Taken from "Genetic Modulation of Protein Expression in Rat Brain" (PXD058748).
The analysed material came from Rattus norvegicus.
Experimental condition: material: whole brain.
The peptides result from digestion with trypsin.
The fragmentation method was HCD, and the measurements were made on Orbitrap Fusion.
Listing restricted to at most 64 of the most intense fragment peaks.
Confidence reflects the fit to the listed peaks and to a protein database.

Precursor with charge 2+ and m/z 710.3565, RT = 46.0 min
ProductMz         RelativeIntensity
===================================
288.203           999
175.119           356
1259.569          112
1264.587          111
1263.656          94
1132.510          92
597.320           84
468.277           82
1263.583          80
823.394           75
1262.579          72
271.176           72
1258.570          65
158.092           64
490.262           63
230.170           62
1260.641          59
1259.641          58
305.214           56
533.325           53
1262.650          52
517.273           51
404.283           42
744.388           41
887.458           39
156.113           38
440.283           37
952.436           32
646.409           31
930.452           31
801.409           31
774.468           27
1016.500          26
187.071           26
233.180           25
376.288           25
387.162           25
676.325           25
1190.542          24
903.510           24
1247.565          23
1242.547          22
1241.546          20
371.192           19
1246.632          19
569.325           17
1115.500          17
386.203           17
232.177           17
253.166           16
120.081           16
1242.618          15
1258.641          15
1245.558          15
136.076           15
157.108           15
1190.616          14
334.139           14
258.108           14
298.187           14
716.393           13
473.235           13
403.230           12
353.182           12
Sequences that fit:
1. (+304.21)-YEFGESDLR	99%
Molecular formula: C57[13C]7H95N13[15N]2O21 | Error: -1.3 ppm | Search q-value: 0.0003 | Source protein: Cytoplasmic dynein 1 heavy chain 1 (Dync1h1, P38650) | Neutral mass: 1418.698 Da
Assigned peaks: y1 (175.119); y2 (288.203); y3 (403.230); y4 (490.262); y6 (676.325); y7 (823.394); y8 (952.436); b1 (468.277); b2 (597.320); b3 (744.388); b4 (801.409); b5 (930.452); b7 (1132.510); y1-18 (157.108); y1-17 (158.092); y2-17 (271.176); y3-17 (386.203); y4-17 (473.235); a1 (440.283); a2 (569.325); a3 (716.393); internal GE (187.071); internal EFG (334.139); F immonium (120.081); Y immonium (136.076); intact tag (305.214)
Probable co-eluting peptide: (+304.21)-VELQELNDR [z=2] - y4 (517.273); b2 (533.325); b3 (646.409); b4 (774.468); y7 (887.458); b5 (903.510); y8 (1016.500)